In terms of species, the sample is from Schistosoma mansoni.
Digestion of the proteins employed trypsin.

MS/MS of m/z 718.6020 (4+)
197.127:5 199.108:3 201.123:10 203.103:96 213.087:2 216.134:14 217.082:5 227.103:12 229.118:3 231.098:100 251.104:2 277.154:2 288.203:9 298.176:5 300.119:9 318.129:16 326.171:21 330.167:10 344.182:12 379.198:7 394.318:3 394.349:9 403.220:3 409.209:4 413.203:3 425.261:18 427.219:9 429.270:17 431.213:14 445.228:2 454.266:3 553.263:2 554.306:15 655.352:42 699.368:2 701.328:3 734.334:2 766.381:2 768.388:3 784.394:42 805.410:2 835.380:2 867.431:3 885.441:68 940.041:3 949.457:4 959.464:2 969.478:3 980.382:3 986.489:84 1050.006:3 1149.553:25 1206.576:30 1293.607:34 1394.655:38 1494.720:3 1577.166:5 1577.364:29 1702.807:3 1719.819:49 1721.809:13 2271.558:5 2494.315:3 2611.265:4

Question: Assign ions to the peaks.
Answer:
internal PE-CO 199.108
internal VT 201.123
a2 203.103
b2-H2O 213.087
internal SK 216.134
internal TD 217.082
internal PE 227.103
internal DI 229.118
b2 231.098
internal YS 251.104
internal IY 277.154
y2 288.203
internal TTD-H2O 300.119
internal TTD 318.129
b3-H2O 326.171
internal TDI 330.167
b3 344.182
internal YSK 379.198
y3 425.261
b4-H2O 427.219
internal LTTD 431.213
b4 445.228
internal KPEV 454.266
y4 554.306
y5 655.352
y6-H2O 766.381
y6 784.394
y7-H2O 867.431
y7 885.441
y17-NH3++ 959.464
y8 986.489
y9 1149.553
y10 1206.576
y11 1293.607
y12 1394.655
y15-NH3 1702.807
y15 1719.819

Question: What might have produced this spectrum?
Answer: TELTTDIYSKPEVTSGYTTETEHIR
Match probability: 99%